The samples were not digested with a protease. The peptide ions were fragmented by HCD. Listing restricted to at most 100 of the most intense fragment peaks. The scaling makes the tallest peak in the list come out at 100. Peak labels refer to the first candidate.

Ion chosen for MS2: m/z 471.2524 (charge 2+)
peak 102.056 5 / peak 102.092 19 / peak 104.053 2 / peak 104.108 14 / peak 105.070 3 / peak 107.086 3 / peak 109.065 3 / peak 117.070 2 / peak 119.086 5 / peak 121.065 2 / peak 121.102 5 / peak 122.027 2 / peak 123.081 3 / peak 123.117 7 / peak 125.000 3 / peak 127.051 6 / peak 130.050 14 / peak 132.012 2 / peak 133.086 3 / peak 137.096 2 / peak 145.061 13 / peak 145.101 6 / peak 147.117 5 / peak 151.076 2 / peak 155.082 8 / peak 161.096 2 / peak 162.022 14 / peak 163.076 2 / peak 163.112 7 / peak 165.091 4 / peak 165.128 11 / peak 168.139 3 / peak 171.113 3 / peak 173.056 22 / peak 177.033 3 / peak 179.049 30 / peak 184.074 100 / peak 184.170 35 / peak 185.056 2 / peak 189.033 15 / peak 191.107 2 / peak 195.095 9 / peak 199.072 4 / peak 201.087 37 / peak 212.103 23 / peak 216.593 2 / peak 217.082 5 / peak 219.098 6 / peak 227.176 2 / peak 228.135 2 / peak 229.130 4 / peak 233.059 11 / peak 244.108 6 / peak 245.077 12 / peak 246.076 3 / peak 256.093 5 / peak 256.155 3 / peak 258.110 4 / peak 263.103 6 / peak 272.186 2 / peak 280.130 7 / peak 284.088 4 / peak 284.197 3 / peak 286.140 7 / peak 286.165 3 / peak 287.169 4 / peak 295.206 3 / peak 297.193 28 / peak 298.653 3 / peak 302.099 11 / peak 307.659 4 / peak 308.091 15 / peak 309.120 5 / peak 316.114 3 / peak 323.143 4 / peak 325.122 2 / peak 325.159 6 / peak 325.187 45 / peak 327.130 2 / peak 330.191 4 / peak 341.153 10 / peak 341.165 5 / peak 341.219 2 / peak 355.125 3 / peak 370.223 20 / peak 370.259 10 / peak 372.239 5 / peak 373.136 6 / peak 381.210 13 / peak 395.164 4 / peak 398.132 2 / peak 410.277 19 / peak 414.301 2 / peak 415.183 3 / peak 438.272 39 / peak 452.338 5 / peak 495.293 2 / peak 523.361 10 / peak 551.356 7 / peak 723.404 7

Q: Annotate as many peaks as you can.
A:
102.056,Imm-E
155.082,b2
201.087,y2-H2O
212.103,b3
219.098,y2
228.135,int GGL
284.088,int GDE-H2O
284.197,int GLL
286.140,int LGD
297.193,a4
302.099,int GDE
316.114,y3-H2O
325.187,b4
341.219,int GGLL
373.136,y4-H2O
410.277,a5
415.183,int LGDE
438.272,b5
523.361,a6
551.356,b6
723.404,b8

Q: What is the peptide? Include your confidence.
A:
- PGGLLLGDEA | 99%

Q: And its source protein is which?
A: Peroxiredoxin-6 (Prdx6, O08709), residues 2 to 11.